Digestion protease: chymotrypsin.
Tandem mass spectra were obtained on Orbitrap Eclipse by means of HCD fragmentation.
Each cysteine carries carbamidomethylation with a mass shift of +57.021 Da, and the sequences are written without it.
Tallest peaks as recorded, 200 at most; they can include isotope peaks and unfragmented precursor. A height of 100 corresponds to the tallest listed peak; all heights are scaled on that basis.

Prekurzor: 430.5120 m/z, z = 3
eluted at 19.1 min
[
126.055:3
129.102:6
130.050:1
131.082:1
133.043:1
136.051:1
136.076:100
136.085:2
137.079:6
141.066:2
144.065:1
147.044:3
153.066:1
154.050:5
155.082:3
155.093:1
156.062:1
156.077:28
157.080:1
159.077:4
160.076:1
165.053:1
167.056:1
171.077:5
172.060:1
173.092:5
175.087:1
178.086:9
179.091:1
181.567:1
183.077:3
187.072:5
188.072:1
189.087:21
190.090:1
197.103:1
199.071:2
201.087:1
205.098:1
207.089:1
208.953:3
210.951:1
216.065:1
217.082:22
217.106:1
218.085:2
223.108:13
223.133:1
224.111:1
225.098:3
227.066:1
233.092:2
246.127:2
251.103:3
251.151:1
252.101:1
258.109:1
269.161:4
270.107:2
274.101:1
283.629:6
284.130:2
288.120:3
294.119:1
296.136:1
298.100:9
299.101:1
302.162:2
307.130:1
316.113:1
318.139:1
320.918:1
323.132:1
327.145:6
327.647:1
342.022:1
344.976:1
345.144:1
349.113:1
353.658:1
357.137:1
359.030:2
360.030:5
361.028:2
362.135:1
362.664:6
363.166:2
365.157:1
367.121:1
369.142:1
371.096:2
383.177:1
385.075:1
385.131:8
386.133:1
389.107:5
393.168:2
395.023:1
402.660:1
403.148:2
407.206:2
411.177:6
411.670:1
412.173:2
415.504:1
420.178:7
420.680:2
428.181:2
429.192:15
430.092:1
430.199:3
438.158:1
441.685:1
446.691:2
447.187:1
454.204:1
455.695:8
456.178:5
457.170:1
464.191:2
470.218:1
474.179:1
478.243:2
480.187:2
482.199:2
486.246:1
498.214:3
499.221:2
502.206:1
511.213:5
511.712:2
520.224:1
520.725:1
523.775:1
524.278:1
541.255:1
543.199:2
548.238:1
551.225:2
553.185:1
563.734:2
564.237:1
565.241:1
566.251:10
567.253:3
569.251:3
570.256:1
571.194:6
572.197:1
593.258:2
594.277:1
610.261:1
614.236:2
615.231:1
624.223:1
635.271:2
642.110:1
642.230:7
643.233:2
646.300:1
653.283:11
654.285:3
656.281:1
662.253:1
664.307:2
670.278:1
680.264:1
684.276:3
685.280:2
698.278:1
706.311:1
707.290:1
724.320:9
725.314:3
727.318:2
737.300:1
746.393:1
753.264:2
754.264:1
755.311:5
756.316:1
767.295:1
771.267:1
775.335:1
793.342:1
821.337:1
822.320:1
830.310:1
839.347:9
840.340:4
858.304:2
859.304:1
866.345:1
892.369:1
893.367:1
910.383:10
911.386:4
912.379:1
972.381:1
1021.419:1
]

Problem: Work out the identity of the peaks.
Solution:
ion	m/z
int. AS-CO	131.08
C(cam) immonium	133.04
Y immonium	136.08
Y immonium+i	137.08
int. AS-H2O	141.07
y1	156.08
y1+i	157.08
int. AS	159.08
int. EA-CO	173.09
int. EA-H2O	183.08
int. AD	187.07
int. SE-CO	189.09
int. SE-CO+i	190.09
int. SH-CO	197.10
int. SE-H2O	199.07
int. EA	201.09
int. SH-H2O	207.09
int. SE	217.08
int. SE+i	218.09
a2	223.11
a2+i	224.11
int. SH	225.10
b2-H2O	233.09
b2	251.10
y2-H2O	251.15
int. ADA	258.11
y2	269.16
int. SEA-H2O	270.11
int. DAS	274.10
y4^2	283.63
y4^2+i	284.13
int. SEA	288.12
int. ASH	296.14
int. EAD	316.11
y5-H2O^2	318.14
y5^2	327.15
y5^2+i	327.65
int. ADAS	345.14
y6-H2O^2	353.66
b3-H2O	362.14
y6^2	362.66
y6^2+i	363.17
int. SHC-H2O	367.12
int. SHC	385.13
int. SHC+i	386.13
int. SEAD	403.15
y7^2	420.18
y7^2+i	420.68
y8-H2O^2	446.69
y8^2	455.70
int. SHCI	498.21
int. SHCI+i	499.22
y9-H2O^2	511.21
y9-H2O^2+i	511.71
y4-H2O	548.24
y10^2	563.73
y10^2+i	564.24
y4	566.25
y4+i	567.25
y5-H2O	635.27
y5	653.28
y5+i	654.29
y6-H2O	706.31
y6	724.32
y7-H2O	821.34
y7	839.35
y8-H2O	892.37
y8-H2O+i	893.37
y8	910.38
y8+i	911.39
y9-H2O	1021.42

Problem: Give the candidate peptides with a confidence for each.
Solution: YSEADASHCIH, probability 99%